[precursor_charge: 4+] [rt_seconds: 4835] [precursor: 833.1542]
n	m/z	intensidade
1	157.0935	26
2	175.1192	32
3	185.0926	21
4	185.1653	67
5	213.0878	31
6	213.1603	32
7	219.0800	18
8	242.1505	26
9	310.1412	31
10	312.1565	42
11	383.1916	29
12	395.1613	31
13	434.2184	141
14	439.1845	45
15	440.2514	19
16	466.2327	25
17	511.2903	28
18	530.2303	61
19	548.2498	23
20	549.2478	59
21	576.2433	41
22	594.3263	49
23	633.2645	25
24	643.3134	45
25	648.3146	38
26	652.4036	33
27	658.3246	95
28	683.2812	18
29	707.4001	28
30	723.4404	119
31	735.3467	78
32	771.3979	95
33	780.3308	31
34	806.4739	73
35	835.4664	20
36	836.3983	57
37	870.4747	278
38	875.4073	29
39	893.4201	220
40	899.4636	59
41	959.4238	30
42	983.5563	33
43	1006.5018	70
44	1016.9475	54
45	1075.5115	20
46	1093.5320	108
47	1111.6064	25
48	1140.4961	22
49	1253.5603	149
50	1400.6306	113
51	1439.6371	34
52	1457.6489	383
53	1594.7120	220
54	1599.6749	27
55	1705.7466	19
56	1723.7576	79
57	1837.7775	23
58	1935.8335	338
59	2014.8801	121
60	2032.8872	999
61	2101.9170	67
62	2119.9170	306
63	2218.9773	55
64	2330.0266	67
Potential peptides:
- IVKPDVAM[Oxidation]IQVSPPDEHGFC[Carbamidomethyl]SLGTSVDC[Carbamidomethyl]VR [0.99]
Modifications: oxidation on M8, carbamidomethylation on C20 and carbamidomethylation on C28
Chemical formula: C142H229N39O47S3
Calculated monoisotopic mass: 3328.5890 Da
Precursor mass error: -0.4 ppm
Intensity explained: 89%
Backbone bonds with an ion: 23 of 29
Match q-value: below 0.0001
Protein: Acetyl-CoA hydrolase/transferase N-terminal domain-containing protein (g.36013, A0A1B6F135)
Order taken from the database: I1-V2, K3-V6, P14-D15, C28-V29
Annotation:
* 2032.8872 = y18
* 1457.6489 = y13
* 1935.8335 = y17
* 2119.9170 = y19
* 870.4747 = b8
* 893.4201 = y8
* 1594.7120 = y14
* 1253.5603 = y11
* 434.2184 = y3
* 2014.8801 = y18-H2O
* 723.4404 = b7
* 1400.6306 = y12
* 1093.5320 = y10
* 1723.7576 = y15
* 735.3467 = y6
* 806.4739 = b8-CH4SO
* 1006.5018 = y9
* 185.1653 = a2
* 2330.0266 = y21-NH3
* 2101.9170 = y19-H2O
* 530.2303 = int PDVAM[Oxidation]
* 549.2478 = y4
* 836.3983 = y7
* 2218.9773 = y20
* 1016.9475 = y18^2
* 439.1845 = int PPDE
* 643.3134 = int PDVAM[Oxidation]I
* 312.1565 = int PDV
* 576.2433 = int PPDEH
* 648.3146 = y5
* 1439.6371 = y13-H2O
* 983.5563 = b9
* 652.4036 = b6
* 175.1192 = y1
* 213.1603 = b2
* 213.0878 = int PD
* 310.1412 = int PPD
* 959.4238 = y17-H2O^2
* 383.1916 = int PDVA
* 875.4073 = y8-H2O
* 242.1505 = int IQ
* 633.2645 = int PPDEHG
* 185.0926 = int SP
* 1075.5115 = y10-H2O
* 1705.7466 = y15-H2O
* 440.2514 = int VKPD
* 683.2812 = int PDEHGF
* 219.0800 = int AM[Oxidation]

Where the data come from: Recorded for this sample: organism: Cuerna striata; material: spermatostyles (pooled from several males); extract: SDS-PAGE gel slice, in-gel tryptic digest; fraction: gel slice 3. For digestion, trypsin was used. Analysis was carried out on Orbitrap Fusion Lumos.